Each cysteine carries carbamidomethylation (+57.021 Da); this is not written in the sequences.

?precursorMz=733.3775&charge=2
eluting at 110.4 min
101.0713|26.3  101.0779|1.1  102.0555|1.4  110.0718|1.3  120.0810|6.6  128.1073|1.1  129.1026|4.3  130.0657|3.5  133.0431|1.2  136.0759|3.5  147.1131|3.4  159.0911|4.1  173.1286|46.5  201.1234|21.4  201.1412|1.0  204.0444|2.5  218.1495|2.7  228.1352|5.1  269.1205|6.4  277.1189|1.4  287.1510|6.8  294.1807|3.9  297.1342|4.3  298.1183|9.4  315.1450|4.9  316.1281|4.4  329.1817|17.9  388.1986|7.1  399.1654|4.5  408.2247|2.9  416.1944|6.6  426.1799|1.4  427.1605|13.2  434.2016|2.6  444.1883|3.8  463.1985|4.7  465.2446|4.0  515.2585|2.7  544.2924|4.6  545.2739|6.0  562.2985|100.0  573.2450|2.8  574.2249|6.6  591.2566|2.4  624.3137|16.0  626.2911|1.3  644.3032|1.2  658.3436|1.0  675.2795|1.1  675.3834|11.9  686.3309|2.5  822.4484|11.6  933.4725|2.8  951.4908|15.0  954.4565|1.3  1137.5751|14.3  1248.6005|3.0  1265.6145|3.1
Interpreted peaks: Imm-Q = 101.0713 | Imm-E = 102.0555 | Imm-F = 120.0810 | y1-H2O = 129.1026 | y1 = 147.1131 | Imm-W = 159.0911 | a2 = 173.1286 | b2 = 201.1234 | internal VQ = 228.1352 | internal EF = 277.1189 | internal QW-CO = 287.1510 | y2 = 294.1807 | internal WE-H2O = 298.1183 | internal QW = 315.1450 | internal WE = 316.1281 | b3 = 329.1817 | y3 = 408.2247 | internal PGNF = 416.1944 | internal QWE-H2O = 426.1799 | internal QWE = 444.1883 | internal WEF = 463.1985 | y4 = 465.2446 | b4 = 515.2585 | y5-NH3 = 545.2739 | y5 = 562.2985 | internal QWEF = 591.2566 | y10-H2O^2 = 624.3137 | b5-H2O = 626.2911 | b5 = 644.3032 | y6 = 675.3834 | y7 = 822.4484 | y8-H2O = 933.4725 | y8 = 951.4908 | y9 = 1137.5751 | y10-NH3 = 1248.6005 | y10 = 1265.6145
Candidate sequences: {"TVQWEFIPGNFK": "99%"}
Modified residues: none | Chemical formula: C71H100N16O18 | Theoretical neutral mass: 1464.7402 Da | Error: +0.2 ppm | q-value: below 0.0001 | Observed mass: 1464.740 Da

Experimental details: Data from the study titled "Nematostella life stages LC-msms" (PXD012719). This sample is of Nematostella vectensis origin. Protein digestion was performed with trypsin. Acquired on Q Exactive with HCD.